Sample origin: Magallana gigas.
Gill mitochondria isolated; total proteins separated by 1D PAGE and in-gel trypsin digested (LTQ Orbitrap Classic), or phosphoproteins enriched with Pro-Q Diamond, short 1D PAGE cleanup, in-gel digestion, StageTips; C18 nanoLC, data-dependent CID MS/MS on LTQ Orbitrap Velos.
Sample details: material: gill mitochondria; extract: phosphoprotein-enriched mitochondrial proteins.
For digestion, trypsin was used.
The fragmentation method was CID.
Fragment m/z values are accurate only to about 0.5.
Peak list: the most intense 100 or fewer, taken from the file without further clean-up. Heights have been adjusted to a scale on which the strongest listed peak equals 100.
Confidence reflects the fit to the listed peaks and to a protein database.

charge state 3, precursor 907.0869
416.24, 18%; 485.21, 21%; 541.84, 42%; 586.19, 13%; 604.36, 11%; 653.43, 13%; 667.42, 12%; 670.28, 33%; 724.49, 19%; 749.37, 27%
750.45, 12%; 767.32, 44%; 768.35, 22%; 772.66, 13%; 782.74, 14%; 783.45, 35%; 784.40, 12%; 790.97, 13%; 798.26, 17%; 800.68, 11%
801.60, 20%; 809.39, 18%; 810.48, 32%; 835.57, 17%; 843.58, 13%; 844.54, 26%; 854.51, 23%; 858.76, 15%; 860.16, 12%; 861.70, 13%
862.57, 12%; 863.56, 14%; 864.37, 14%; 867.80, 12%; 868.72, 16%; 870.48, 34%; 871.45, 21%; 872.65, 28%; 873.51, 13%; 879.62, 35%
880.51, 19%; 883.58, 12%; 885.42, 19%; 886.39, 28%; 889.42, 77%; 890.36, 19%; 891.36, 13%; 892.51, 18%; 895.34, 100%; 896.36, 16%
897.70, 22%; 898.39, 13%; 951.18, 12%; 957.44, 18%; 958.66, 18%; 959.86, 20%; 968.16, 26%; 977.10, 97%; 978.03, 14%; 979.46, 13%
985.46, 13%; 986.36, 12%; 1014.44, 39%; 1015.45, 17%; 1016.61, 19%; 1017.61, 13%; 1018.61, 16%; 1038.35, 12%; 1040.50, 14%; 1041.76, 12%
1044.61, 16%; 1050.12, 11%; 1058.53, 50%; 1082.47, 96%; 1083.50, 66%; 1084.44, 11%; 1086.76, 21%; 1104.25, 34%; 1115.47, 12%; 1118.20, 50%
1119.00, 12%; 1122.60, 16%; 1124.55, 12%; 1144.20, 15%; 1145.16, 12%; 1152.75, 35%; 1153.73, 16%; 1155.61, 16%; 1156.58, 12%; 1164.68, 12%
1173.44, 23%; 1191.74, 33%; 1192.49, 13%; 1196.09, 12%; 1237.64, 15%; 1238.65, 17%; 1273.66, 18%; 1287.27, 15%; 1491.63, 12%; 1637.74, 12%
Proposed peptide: GVAFTQYPQYSC[Propionamide]STTGSSINAFYR (favoured)
Fragment matches: 485.21 -> y3+; 604.36 -> b6+; 670.28 -> y5+; 767.32 -> b7+; 768.35 -> b7+ iso1; 782.74 -> y14++; 783.45 -> y6+; 784.40 -> y6+ iso1; 864.37 -> b8+ or y15++; 870.48 -> y7+; 871.45 -> y7+ iso1; 957.44 -> y8+; 977.10 -> y17++; 1014.44 -> y9+; 1015.45 -> y9+ iso1; 1016.61 -> b19-H2O++; 1058.53 -> y18++; 1082.47 -> b20++; 1115.47 -> y10+; 1118.20 -> b21++; 1122.60 -> y19++; 1173.44 -> y20++; 1191.74 -> b22++